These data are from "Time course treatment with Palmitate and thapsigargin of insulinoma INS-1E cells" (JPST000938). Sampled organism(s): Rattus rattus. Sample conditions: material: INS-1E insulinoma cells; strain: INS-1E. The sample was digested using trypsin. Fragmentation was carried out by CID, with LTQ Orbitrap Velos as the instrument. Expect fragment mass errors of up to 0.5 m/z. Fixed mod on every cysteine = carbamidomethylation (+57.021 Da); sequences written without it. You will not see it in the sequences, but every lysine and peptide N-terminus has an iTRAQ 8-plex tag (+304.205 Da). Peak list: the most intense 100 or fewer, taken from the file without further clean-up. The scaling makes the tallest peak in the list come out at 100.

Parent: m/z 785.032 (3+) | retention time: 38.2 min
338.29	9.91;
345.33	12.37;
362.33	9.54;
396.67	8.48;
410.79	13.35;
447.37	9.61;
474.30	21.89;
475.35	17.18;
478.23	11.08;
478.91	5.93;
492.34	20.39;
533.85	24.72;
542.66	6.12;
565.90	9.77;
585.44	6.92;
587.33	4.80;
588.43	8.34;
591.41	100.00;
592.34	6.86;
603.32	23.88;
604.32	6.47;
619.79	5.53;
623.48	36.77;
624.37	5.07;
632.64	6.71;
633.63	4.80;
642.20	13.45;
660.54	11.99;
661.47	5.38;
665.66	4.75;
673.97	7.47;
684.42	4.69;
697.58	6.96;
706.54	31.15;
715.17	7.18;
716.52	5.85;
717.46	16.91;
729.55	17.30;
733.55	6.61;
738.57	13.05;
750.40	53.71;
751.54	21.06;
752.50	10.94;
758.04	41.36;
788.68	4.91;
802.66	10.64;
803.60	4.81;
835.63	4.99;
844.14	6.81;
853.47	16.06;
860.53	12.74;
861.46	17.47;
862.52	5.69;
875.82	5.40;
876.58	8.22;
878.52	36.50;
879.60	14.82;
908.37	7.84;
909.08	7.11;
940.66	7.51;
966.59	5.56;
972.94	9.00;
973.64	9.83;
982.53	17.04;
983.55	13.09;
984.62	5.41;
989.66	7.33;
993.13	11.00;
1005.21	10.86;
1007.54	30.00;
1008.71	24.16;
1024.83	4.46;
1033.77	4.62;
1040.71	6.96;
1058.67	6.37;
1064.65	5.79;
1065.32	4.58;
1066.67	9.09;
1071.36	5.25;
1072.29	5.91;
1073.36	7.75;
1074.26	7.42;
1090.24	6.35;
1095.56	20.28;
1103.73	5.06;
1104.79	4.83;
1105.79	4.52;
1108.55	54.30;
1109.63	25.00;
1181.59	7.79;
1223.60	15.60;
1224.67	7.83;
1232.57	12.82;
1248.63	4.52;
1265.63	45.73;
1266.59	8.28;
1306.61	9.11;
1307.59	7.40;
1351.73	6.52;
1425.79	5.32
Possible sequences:
1) RAQCYM[Oxidation]DTEQFEEAVR (high)
Elemental formula: C91[13C]7H153N28[15N]O34S2
Share of listed intensity explained: 43%
Bond coverage: 13 of 15
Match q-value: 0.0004
Protein: DnaJ homolog subfamily C member 7 (Dnajc7, A0A0G2K435)
Location: 419-434
Measured neutral mass: 2352.074 Da
Residues the ladder does not order: R1-Q3
Assigned peaks:
| m/z | ion |
|---|---|
| 345.33 | y3 |
| 474.30 | y4 |
| 603.32 | y5 |
| 750.40 | y6 |
| 878.52 | y7 |
| 1007.54 | y8 |
| 1108.55 | y9 |
| 1223.60 | y10 |
| 660.54 | b3 |
| 410.79 | b4^2+ |
| 492.34 | b5^2+ |
| 565.90 | b6^2+ |
| 623.48 | b7^2+ |
| 673.97 | b8^2+ |
| 738.57 | b9^2+ |
| 802.66 | b10^2+ |
| 940.66 | b12^2+ |
| 1005.21 | b13^2+ |
| 1040.71 | b14^2+ |
| 1090.24 | b15^2+ |
| 860.53 | y7-18 |
| 861.46 | y7-17 |
| 966.59 | b5-17 |
| 729.55 | b9-18^2+ |
| 604.32 | y5 13C |
| 661.47 | b3 13C |
| 751.54 | y6 13C |
| 862.52 | y7-17 13C |
| 879.60 | y7 13C |
| 1008.71 | y8 13C |
| 1109.63 | y9 13C |
| 1224.67 | y10 13C |